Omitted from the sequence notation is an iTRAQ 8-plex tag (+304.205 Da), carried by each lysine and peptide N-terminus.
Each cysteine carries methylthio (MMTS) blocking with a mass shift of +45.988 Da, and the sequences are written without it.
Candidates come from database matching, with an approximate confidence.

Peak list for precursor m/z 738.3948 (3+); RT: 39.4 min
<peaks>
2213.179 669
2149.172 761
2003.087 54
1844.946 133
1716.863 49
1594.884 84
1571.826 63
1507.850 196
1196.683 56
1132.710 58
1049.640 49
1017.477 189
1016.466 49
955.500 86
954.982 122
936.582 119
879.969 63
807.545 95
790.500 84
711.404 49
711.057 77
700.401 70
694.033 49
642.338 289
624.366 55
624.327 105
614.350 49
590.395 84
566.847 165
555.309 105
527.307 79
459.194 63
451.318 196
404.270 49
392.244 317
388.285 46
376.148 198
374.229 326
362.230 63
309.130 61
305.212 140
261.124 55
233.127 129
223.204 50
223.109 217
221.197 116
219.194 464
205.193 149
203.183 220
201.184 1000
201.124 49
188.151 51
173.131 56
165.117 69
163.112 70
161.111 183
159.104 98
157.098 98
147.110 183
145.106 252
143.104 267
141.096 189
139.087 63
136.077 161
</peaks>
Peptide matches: {"SYSPYDM[Oxidation]LESIRK": 0.99}
Mods: oxidation on M7
Calculated mass: 2212.1659 Da
Precursor error: -1.5 ppm
Share of listed intensity explained: 31%
Annotation:
- Y immonium, 136.077
- whole tag, 305.212
- PYD internal, 376.148
- b1, 392.244
- y4^2, 404.270
- y1, 451.318
- a2, 527.307
- b2, 555.309
- y2-NH3, 590.395
- a3, 614.350
- b3-H2O, 624.327
- b3, 642.338
- y4-NH3, 790.500
- y4, 807.545
- y5, 936.582
- b6, 1017.477
- y7, 1196.683
- y10, 1571.826
- p, 2213.179

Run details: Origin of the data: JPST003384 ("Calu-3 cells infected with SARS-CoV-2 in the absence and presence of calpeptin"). Sample origin: Homo sapiens. Experimental condition: strain: Calu-3; material: cells. The protein sample was treated with trypsin for digestion. Measured on TripleTOF 5600.